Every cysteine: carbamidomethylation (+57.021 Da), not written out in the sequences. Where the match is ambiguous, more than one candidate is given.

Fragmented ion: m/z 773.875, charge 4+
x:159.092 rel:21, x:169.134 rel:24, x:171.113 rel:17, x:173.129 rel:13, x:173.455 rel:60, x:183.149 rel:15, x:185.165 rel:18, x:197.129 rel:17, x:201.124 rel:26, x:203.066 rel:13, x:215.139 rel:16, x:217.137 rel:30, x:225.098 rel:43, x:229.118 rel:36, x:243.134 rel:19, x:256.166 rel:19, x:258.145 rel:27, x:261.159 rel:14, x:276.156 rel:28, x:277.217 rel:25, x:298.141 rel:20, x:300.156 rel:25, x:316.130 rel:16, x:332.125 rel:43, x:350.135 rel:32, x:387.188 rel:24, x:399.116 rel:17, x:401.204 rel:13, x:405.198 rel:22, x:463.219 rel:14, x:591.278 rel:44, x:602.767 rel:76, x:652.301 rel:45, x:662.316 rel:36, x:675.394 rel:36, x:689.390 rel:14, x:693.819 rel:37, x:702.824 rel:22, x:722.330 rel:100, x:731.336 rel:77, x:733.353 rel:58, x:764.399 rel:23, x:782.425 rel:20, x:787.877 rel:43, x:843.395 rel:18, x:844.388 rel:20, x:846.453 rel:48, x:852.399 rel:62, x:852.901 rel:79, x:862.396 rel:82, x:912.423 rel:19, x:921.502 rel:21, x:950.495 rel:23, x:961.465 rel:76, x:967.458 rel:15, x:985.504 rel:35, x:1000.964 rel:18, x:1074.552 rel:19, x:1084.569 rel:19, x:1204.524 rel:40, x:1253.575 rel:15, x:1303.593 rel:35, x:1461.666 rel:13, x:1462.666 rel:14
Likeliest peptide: SHTSLRDDYEVTGLELDSLVEAAWEEK, 0.99
Modifications: none; Molecular formula: C134H206N34O50; Theoretical neutral mass: 3091.4622 Da; Share of listed intensity explained: 69%; Species: Fusobacterium nucleatum; Stretches of unproven order: S1-H2, T3-D8, Y9-E10, L16-S18, E26-K27
Peaks accounted for:
| m/z | ion |
|---|---|
| 276.156 | y2 |
| 405.198 | y3 |
| 591.278 | y4 |
| 662.316 | y5 |
| 733.353 | y6 |
| 862.396 | y7 |
| 961.465 | y8 |
| 1074.552 | y9 |
| 225.098 | b2 |
| 912.423 | b8 |
| 1204.524 | b10 |
| 602.767 | b10^2 |
| 1303.593 | b11 |
| 652.301 | b11^2 |
| 702.824 | b12^2 |
| 1461.666 | b13 |
| 731.336 | b13^2 |
| 787.877 | b14^2 |
| 852.399 | b15^2 |
| 258.145 | y2-H2O |
| 387.188 | y3-H2O |
| 844.388 | y7-H2O |
| 693.819 | b12-H2O^2 |
| 722.330 | b13-H2O^2 |
| 843.395 | b15-H2O^2 |
| 1000.964 | b18-H2O^2 |
| 171.113 | int GL |
| 173.129 | int SL-CO |
| 201.124 | int SL |
| 203.066 | int DS |
| 215.139 | int LE-CO |
| 229.118 | int EV |
| 243.134 | int LE |
| 300.156 | int GLE |
| 316.130 | int WE |
| 401.204 | int TGLE |
| 159.092 | imm(W) |
| 852.901 | b15^2 M+1 |
| 1462.666 | b13 M+1 |

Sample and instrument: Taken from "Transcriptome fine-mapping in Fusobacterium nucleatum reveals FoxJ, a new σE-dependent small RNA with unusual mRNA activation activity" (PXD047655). The sample was obtained from Fusobacterium nucleatum subsp. nucleatum ATCC 23726. Recorded for this sample: strain: ATCC 23726; material: cells; genome: NZ_CP028109.1. The protease used was trypsin. Peptides were fragmented with HCD and the spectra were recorded on Orbitrap Fusion.